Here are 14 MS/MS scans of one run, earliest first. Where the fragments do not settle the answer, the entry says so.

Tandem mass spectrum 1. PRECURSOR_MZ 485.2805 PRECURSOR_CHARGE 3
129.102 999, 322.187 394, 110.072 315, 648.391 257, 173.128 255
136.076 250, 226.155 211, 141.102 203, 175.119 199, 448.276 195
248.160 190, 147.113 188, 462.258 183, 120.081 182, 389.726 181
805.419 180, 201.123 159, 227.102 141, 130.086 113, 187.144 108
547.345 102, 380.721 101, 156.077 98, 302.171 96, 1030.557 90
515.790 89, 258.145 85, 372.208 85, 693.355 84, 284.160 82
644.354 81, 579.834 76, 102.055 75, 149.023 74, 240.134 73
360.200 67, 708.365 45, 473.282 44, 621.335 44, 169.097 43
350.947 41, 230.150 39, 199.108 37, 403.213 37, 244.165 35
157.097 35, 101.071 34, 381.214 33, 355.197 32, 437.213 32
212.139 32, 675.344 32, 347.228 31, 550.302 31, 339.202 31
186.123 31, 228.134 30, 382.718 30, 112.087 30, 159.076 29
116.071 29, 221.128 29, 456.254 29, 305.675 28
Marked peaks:
147.11 y(1) +K
248.16 y(2) +T
347.23 y(3) +V
448.28 y(4) +T
547.35 y(5) +V
648.39 y(6) +T
129.10 b(2)++ +KK
693.36 b(6)
130.09 y(1)-NH3
230.15 y(2)-H2O
116.07 y(2)-NH3++
675.34 b(6)-H2O
284.16 int TVT-H2O
302.17 int TVT
136.08 imm(Y)
Proposed peptide: KKYGDTITVTVTK (0.99)
PTMs: none
Cleavages seen: 8 of 12
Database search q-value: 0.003

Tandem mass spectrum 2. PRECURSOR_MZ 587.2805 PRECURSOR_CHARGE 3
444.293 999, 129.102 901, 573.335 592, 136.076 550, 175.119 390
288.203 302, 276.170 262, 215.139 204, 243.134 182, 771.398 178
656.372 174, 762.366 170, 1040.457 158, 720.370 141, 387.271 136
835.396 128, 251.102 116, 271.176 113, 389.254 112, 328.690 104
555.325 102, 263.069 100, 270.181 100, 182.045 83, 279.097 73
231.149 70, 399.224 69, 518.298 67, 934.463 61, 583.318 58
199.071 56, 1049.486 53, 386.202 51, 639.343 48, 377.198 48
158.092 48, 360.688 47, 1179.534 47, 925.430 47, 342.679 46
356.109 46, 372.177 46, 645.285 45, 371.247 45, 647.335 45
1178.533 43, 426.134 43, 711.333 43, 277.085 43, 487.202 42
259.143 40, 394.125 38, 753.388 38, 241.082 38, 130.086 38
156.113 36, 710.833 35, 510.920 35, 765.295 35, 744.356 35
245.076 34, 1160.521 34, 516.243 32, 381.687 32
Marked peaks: nothing assigned
Proposed peptide: no confident match

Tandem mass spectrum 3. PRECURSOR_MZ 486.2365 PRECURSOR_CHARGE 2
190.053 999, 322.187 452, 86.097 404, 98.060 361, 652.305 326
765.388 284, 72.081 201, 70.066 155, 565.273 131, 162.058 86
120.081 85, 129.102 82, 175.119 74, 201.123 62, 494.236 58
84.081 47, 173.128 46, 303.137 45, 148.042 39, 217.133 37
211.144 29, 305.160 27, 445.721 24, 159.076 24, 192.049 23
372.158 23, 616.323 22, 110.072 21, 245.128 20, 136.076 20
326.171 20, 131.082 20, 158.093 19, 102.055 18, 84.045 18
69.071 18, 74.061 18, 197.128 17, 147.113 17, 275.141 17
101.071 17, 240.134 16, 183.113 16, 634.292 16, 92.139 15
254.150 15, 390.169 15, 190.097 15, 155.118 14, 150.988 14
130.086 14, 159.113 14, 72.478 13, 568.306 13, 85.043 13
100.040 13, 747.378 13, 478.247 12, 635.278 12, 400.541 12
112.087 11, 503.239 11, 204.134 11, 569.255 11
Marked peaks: nothing assigned
Proposed peptide: unknown

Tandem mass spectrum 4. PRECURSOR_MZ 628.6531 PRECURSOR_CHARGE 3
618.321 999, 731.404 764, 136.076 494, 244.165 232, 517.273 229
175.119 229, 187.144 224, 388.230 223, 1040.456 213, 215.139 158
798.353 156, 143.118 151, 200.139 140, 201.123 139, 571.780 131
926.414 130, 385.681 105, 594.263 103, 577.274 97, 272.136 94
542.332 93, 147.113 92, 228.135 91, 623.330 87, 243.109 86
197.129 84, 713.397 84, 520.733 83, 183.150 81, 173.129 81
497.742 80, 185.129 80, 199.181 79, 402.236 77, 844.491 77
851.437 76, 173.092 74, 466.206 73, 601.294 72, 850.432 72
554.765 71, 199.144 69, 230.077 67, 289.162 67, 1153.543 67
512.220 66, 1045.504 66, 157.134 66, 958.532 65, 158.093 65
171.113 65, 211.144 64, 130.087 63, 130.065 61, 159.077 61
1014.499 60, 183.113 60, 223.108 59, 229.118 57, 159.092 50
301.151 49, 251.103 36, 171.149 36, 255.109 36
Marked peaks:
175.12 y(1) +R
844.49 y(7)
185.13 b(2) +AL
1040.46 b(9)
1153.54 b(10) +L
158.09 y(1)-NH3
713.40 y(6)-H2O
157.13 a(2)
136.08 imm(Y)
Proposed peptide: ALYDIGYDELSRAIER (0.25)

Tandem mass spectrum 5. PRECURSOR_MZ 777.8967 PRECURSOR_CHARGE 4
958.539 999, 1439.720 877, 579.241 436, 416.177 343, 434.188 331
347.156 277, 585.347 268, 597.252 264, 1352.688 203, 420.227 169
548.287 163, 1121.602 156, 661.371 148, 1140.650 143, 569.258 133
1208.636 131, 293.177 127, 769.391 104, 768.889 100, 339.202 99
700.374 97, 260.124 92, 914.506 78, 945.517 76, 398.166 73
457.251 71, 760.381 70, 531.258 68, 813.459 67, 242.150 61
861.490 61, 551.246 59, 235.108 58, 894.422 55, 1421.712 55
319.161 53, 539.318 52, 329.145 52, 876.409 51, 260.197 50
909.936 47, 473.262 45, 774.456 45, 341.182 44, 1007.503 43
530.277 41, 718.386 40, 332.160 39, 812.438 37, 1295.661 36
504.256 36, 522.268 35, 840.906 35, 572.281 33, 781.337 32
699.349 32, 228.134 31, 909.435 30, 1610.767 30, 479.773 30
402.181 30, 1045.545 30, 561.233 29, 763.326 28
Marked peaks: nothing assigned
Proposed peptide: no peptide assigned

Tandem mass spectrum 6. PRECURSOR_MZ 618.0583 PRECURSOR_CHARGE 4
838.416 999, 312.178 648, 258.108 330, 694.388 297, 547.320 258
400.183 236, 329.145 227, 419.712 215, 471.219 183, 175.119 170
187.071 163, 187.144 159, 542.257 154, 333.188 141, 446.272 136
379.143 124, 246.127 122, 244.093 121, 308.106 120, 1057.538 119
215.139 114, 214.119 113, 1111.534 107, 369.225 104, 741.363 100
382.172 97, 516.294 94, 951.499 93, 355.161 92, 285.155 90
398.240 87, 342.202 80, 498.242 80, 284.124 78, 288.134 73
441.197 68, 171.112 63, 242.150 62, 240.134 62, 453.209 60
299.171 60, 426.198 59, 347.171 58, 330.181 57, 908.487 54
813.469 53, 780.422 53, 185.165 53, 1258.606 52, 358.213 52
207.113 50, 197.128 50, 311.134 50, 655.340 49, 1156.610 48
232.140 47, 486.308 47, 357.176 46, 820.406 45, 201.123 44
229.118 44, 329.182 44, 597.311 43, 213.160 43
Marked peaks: nothing assigned
Proposed peptide: no confident match

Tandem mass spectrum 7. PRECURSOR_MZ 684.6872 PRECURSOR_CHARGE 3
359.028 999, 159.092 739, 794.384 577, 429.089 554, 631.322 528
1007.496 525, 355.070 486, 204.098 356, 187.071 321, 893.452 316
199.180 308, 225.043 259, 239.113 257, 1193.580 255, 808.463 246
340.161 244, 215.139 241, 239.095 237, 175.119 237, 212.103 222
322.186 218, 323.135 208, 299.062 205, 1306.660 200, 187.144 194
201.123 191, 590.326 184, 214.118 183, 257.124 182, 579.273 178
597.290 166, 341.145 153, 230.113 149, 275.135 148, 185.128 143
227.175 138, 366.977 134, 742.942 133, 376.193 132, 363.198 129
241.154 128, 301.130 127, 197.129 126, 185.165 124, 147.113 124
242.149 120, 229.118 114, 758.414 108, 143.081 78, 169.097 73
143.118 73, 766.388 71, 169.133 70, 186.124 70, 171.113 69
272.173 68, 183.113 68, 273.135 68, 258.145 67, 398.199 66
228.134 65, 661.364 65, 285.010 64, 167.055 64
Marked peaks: nothing assigned
Proposed peptide: not identified

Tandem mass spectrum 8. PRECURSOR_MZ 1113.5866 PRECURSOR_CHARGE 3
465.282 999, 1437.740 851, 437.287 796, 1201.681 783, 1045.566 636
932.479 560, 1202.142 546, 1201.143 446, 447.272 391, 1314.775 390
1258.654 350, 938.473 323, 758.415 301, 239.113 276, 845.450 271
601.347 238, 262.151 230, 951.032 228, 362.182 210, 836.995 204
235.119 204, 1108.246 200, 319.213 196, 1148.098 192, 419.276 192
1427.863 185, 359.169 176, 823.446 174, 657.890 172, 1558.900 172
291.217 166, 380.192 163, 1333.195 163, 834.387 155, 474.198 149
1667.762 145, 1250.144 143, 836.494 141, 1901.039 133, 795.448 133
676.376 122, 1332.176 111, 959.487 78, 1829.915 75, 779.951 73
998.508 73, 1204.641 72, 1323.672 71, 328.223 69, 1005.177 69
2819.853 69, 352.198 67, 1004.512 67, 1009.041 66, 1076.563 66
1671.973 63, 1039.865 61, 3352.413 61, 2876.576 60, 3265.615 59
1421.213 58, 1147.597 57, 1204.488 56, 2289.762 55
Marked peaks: nothing assigned
Proposed peptide: no confident match

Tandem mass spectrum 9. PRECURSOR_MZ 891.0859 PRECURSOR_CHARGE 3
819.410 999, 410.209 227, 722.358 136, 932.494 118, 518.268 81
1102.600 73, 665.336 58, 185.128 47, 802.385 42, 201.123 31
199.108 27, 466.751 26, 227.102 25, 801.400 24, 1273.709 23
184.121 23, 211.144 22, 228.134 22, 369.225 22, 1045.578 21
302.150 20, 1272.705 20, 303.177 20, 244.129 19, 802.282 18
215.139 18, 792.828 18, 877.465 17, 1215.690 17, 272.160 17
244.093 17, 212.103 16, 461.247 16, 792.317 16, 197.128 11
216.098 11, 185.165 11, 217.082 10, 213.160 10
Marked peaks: nothing assigned
Proposed peptide: unassigned

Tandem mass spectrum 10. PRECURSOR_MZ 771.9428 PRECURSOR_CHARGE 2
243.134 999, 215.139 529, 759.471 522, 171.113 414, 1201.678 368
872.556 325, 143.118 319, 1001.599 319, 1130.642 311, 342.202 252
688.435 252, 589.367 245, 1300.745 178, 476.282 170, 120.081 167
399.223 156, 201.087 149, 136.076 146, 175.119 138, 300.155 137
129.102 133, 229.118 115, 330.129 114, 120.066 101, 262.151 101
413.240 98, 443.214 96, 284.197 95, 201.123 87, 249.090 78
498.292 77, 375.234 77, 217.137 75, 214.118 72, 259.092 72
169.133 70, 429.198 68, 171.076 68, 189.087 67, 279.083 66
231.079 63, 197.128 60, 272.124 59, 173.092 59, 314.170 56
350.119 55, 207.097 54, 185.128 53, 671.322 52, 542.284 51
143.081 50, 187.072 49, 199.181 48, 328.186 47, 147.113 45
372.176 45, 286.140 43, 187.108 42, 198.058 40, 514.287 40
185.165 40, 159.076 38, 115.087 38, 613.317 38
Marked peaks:
175.12 y(1) +R
262.15 y(2) +S
375.23 y(3) +I
476.28 y(4) +T
589.37 y(5) +L
688.44 y(6) +V
759.47 y(7) +A
872.56 y(8) +I
1001.60 y(9) +E
1130.64 y(10) +E
1201.68 y(11) +A
1300.75 y(12) +V
243.13 b(2) +LE
342.20 b(3) +V
413.24 b(4) +A
542.28 b(5) +E
671.32 b(6) +E
215.14 a(2)
514.29 a(5)
143.12 int VA-CO
171.11 int VA
173.09 int AE-CO
185.13 int IA
201.09 int AE
201.12 int IS
229.12 int EV
259.09 int EE
284.20 int IAV
300.16 int EVA
314.17 int EIA
330.13 int AEE
372.18 int EEI
429.20 int EVAE
443.21 int AEEI
Proposed peptide: LEVAEEIAVLTISR (0.90)
PTMs: none
Cleavages seen: 12 of 13

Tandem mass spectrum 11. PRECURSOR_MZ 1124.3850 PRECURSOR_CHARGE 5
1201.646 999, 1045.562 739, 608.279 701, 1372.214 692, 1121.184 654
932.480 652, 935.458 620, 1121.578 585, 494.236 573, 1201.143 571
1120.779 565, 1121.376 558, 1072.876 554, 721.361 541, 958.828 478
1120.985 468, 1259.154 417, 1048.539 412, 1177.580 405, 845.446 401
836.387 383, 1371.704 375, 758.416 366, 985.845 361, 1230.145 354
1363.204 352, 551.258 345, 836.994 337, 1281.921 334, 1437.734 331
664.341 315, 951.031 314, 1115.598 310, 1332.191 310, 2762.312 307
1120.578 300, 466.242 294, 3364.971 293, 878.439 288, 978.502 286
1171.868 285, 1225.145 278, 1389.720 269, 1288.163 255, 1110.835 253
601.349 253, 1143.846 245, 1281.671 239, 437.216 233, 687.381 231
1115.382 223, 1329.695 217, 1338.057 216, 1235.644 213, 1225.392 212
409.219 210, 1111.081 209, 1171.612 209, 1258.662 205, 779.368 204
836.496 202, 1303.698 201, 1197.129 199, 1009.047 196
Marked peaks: nothing assigned
Proposed peptide: none found

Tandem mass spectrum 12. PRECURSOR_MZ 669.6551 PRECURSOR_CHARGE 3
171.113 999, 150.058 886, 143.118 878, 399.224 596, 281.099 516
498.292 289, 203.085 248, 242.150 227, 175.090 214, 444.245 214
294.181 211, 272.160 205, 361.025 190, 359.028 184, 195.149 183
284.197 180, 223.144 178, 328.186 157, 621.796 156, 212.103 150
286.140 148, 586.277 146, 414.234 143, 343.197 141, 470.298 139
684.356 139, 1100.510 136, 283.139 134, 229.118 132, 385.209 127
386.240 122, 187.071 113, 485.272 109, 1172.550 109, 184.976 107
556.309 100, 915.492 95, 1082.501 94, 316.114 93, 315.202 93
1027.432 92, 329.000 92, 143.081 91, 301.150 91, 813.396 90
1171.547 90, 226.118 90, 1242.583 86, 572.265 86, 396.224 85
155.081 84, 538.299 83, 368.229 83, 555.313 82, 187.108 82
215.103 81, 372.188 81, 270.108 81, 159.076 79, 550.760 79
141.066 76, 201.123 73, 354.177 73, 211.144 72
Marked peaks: nothing assigned
Proposed peptide: unassigned

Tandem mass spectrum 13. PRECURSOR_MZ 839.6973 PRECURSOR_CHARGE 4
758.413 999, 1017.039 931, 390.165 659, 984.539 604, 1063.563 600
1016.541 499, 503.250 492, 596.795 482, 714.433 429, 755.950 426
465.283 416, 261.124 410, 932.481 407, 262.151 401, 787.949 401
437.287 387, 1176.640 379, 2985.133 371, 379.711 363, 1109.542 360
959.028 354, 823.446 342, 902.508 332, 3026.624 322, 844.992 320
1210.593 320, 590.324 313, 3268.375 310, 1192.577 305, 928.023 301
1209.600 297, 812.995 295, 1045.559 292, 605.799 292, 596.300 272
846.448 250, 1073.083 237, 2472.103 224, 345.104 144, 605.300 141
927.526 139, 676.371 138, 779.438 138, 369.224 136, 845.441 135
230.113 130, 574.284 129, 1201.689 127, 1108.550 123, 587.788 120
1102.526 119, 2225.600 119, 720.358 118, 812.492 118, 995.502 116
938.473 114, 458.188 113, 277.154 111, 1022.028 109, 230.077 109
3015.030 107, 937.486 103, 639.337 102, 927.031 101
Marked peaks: nothing assigned
Proposed peptide: unassigned

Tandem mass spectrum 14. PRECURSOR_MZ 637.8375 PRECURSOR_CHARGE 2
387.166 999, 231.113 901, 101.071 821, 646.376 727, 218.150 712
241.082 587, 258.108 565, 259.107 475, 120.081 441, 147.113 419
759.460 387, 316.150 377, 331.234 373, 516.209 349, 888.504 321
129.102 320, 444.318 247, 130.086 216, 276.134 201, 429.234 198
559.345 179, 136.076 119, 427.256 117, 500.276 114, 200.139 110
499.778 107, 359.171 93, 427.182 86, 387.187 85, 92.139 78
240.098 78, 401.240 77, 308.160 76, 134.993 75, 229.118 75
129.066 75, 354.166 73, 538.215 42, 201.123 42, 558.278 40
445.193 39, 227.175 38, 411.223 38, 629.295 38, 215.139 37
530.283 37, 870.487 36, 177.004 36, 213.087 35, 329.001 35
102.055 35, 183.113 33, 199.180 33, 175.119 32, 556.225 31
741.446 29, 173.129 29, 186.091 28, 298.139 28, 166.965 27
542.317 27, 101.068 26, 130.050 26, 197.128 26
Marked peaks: nothing assigned
Proposed peptide: unknown

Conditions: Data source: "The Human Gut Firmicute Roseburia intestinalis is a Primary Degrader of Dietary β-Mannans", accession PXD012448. Organism of origin: Roseburia intestinalis L1-82. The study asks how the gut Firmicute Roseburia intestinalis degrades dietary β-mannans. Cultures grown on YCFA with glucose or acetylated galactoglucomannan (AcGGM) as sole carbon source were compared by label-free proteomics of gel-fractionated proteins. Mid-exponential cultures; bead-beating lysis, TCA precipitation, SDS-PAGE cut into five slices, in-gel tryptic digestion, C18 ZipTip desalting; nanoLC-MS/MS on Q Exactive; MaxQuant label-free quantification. Sample details: strain: L1-82; genome: PRJNA30005; medium: YCFA with 0.5% acetylated galactoglucomannan; time: mid-exponential phase. Proteins were cut into peptides with trypsin. Instrument and fragmentation method: Q Exactive, HCD.